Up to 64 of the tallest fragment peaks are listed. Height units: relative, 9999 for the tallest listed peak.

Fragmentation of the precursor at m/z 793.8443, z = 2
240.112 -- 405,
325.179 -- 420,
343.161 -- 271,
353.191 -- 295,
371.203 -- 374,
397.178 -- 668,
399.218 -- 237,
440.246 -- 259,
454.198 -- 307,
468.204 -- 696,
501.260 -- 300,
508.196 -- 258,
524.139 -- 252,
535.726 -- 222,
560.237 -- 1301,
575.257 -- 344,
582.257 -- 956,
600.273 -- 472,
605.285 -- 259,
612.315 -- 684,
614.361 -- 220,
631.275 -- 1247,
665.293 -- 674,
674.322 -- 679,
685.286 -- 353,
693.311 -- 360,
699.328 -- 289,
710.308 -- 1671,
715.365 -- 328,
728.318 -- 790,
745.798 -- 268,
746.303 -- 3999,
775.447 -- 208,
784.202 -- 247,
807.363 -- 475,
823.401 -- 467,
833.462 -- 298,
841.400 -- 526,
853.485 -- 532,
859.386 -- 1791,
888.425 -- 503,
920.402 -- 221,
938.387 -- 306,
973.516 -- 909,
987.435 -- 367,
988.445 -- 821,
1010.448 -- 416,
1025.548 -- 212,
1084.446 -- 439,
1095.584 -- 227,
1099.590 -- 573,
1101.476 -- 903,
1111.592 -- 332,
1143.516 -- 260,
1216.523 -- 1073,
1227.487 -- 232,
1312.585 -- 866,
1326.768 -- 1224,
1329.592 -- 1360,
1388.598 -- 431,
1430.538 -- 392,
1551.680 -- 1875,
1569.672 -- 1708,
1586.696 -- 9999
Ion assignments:
| m/z | ion |
|---|---|
| 1586.696 | prec |
| 746.303 | y6 |
| 859.386 | y7 |
| 710.308 | b6-H2O |
| 1329.592 | y11 |
| 560.237 | y4 |
| 631.275 | y5 |
| 1216.523 | y10 |
| 582.257 | b5-H2O |
| 1101.476 | y9 |
| 1312.585 | y11-NH3 |
| 728.318 | b6 |
| 468.204 | b4-H2O |
| 665.293 | y11++ |
| 397.178 | y3 |
| 841.400 | b7 |
| 600.273 | b5 |
| 823.401 | b7-H2O |
| 1084.446 | y9-NH3 |
| 1010.448 | b9-NH3 |
| 987.435 | y8 |
| 343.161 | LDN internal |
What it could be:
  EQLDNQLDAYM[Dioxidation]SK [90%]
Mods: dioxidation on M11
Molecular formula: C65H103N17O27S
Calculated monoisotopic mass: 1585.6930 Da
Share of listed intensity explained: 62%
Bond coverage: 9 of 12
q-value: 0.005
Species: Homo sapiens
Precursor neutral mass: 1585.674 Da
Stretches of unproven order: E1-Q2, M11-K13

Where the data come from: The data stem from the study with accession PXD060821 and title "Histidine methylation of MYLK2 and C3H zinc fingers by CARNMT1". Species in the dataset: Caenorhabditis elegans and Homo sapiens. Sample conditions: strain: Flp-In T-REx 293 (HEK293-derived). The sample was digested using trypsin. Recorded on timsTOF Pro.